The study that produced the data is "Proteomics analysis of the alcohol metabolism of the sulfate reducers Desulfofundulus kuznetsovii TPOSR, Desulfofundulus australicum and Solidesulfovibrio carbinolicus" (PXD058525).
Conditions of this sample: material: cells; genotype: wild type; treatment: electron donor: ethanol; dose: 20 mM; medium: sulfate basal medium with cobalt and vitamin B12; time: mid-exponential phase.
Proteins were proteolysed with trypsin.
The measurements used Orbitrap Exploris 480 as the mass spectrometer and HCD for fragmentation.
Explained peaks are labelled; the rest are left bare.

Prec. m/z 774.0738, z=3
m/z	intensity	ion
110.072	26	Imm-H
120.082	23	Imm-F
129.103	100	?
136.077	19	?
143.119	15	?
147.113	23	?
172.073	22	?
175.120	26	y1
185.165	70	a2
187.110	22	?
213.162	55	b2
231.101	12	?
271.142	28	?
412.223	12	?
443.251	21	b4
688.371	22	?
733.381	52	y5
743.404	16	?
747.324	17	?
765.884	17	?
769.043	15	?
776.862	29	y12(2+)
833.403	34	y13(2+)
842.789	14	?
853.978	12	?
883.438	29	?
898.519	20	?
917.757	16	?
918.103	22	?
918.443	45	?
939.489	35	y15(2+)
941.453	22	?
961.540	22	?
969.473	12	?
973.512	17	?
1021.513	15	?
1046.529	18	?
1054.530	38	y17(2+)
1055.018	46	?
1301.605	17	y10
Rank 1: VITELVLNHTSDQHPWFQR [90%]
Modifications: none
Molecular formula: C105H158N30O30
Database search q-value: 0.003
Precursor neutral mass: 2319.200 Da